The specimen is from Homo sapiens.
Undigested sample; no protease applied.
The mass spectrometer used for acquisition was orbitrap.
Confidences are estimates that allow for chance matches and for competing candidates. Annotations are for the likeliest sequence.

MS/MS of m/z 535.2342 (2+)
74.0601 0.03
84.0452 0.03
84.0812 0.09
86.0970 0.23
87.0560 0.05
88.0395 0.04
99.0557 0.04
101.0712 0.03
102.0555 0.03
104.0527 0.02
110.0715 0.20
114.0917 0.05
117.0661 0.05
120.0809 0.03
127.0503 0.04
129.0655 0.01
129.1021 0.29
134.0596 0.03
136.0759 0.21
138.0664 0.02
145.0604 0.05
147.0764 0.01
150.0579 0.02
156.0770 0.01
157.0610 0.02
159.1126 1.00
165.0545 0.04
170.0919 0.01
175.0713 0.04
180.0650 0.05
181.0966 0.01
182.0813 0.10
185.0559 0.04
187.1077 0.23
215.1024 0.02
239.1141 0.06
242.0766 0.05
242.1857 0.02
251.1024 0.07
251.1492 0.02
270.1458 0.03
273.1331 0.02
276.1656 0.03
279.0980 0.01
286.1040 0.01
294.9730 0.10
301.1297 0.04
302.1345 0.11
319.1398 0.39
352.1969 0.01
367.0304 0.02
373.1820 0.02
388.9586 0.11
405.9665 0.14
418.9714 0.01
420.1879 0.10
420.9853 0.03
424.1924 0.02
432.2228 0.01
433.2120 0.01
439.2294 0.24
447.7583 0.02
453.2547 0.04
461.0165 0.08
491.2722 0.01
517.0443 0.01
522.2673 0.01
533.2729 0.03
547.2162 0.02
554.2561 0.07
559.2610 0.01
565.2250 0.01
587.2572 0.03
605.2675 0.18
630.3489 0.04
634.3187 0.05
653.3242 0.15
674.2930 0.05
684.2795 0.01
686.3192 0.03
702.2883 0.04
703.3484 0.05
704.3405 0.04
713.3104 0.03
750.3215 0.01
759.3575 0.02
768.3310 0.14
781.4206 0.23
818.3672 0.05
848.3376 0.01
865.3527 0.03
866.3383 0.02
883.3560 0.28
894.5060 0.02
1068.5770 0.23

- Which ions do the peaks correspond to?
  74.0601	imm T
84.0452	imm Q-NH3
88.0395	imm D
101.0712	imm Q
110.0715	imm H
136.0759	imm Y
159.1126	a2
182.0813	y1
187.1077	b2
215.1024	internal-VD
239.1141	internal-TH
251.1024	internal-DY-CO
279.0980	internal-DY
301.1297	y2-H2O
302.1345	b3
319.1398	y2
420.1879	y3
424.1924	internal-GQTH
587.2572	y5-H2O
605.2675	y5
750.3215	y6-H2O
768.3310	y6
865.3527	y7-H2O
866.3383	y7-NH3
883.3560	y7

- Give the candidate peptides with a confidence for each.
  SVDYGQTHY (very strong)

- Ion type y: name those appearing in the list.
  y1, y2, y3, y5, y6 and y7.

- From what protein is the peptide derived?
  Protein Smaug homolog 1 (SAMD4A, Q9UPU9), residues 168 to 176.

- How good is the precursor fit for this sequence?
  The computed m/z is 535.2329; the error is therefore +2.4 ppm.

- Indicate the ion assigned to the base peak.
  The peak at m/z 159.1126 is a2: the first 2 residues (SV), charge 1+, minus CO.